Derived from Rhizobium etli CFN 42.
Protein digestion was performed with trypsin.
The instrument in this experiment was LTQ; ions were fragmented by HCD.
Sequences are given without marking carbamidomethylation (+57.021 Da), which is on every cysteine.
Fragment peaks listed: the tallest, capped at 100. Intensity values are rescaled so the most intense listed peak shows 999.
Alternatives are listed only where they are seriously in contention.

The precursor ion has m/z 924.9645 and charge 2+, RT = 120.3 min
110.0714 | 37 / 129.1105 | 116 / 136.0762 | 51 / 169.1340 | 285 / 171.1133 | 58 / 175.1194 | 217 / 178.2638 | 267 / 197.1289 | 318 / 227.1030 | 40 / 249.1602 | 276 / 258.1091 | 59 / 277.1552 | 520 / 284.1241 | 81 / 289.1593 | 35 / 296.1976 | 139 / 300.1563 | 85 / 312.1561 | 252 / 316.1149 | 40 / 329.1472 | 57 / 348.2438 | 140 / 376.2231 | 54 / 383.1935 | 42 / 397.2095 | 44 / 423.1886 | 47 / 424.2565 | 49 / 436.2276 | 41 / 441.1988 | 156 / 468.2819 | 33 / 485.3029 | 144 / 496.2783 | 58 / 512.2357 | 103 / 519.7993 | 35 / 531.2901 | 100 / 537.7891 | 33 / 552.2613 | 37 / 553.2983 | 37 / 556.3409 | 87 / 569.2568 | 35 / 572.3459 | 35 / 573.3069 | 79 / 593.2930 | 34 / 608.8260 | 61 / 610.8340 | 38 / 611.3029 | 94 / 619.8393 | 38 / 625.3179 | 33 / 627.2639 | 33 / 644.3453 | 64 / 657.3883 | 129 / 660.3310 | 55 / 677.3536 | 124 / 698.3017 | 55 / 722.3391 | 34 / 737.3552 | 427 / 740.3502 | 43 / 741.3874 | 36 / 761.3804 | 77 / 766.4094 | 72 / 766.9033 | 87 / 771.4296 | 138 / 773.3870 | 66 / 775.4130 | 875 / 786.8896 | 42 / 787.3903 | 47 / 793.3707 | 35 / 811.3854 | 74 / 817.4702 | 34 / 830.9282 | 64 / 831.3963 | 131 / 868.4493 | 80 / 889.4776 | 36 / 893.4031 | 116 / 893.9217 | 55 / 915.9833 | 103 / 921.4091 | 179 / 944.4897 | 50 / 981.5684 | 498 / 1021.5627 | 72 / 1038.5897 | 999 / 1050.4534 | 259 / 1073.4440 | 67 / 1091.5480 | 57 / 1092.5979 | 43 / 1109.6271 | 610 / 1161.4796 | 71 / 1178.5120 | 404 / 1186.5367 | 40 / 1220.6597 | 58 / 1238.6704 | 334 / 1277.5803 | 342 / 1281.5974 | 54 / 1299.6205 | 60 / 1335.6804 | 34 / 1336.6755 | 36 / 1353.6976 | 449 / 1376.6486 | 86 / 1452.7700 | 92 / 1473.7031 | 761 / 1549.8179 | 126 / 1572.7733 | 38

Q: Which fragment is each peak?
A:
- 136.0762: Y immonium
- 175.1194: y1
- 249.1602: a2
- 258.1091: int EGA
- 277.1552: b2
- 296.1976: int VPV
- 300.1563: int AVE
- 376.2231: b3
- 424.2565: int PVVQ
- 531.2901: y5
- 553.2983: int PVVQE
- 572.3459: b5
- 660.3310: y6
- 737.3552: y13²⁺
- 761.3804: y7
- 786.8896: y14²⁺
- 787.3903: y14²⁺ isotope
- 921.4091: y8
- 1050.4534: y9
- 1161.4796: y10-NH3
- 1178.5120: y10
- 1277.5803: y11
- 1376.6486: y12
- 1473.7031: y13
- 1572.7733: y14

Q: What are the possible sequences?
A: IYVPVVQECTEGAVER, 0.99

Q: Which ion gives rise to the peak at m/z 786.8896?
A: The peak at m/z 786.8896 comes from y14²⁺, that is, the last 14 residues (VPVVQECTEGAVER), charge 2+.

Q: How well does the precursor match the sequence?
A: That is an error of +3.1 ppm, since the calculated m/z is 924.9617.

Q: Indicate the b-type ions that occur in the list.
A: b2, b3 and b5.